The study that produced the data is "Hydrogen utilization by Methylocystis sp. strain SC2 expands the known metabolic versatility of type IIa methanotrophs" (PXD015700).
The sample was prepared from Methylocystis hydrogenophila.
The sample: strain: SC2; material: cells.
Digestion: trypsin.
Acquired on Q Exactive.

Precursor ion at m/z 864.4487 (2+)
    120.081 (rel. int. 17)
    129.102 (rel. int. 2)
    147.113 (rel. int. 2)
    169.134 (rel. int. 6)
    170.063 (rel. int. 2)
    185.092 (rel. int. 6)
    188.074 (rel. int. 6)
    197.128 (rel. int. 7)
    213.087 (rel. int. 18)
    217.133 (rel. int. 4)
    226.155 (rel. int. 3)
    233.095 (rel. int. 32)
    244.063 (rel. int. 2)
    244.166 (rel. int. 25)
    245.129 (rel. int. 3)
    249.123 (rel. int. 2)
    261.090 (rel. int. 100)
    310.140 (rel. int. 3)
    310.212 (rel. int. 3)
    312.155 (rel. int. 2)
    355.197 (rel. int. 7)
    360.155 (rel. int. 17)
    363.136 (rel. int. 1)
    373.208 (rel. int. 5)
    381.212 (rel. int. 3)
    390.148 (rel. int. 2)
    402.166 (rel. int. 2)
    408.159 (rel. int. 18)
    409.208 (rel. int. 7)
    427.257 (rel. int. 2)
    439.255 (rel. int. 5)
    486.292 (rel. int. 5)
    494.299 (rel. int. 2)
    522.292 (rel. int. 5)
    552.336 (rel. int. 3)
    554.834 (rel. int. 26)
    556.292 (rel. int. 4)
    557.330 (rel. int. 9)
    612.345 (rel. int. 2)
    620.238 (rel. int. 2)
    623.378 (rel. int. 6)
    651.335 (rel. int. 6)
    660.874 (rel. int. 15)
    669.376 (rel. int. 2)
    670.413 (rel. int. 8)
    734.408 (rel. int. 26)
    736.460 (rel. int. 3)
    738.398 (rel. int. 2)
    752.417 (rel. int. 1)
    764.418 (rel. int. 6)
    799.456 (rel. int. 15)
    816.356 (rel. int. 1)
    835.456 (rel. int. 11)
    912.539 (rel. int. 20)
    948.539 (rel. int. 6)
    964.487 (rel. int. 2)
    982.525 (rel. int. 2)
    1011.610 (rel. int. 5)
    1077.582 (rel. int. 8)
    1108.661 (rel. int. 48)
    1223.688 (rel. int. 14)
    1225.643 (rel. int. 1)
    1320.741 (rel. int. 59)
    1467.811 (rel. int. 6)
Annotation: imm. F at 120.08; y1-H2O at 129.10; y1 at 147.11; int PV-CO at 169.13; int PD-CO at 185.09; int PV at 197.13; int PD at 213.09; int FP-CO at 217.13; y2-H2O at 226.16; a2 at 233.10; y2 at 244.17; int FP at 245.13; b2 at 261.09; int PDP at 310.14; int PVI at 310.21; int DPV at 312.16; y3-H2O at 355.20; int FPD at 360.16; y3 at 373.21; b3-H2O at 390.15; b3 at 408.16; int PDPV at 409.21; int IEIA at 427.26; int PVIE at 439.26; y4 at 486.29; int PDPVI at 522.29; int PVIEI at 552.34; y10²⁺ at 554.83; y5 at 557.33; y11²⁺ at 612.35; b5 at 620.24; int PVIEIA at 623.38; int PDPVIE at 651.34; y12²⁺ at 660.87; y6 at 670.41; y13²⁺ at 734.41; y7 at 799.46; b7 at 816.36; y8 at 912.54; y9 at 1011.61; y10 at 1108.66; y11 at 1223.69; y12 at 1320.74; y13 at 1467.81
Assignment: MEFPDPVIEIAIEPK [99%]
Monoisotopic mass: 1726.8852 Da | Share of listed intensity explained: 89% | Backbone bonds with an ion: 13 of 14 | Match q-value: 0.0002 | Observed mass: 1726.883 Da | Stretches of unproven order: M1-E2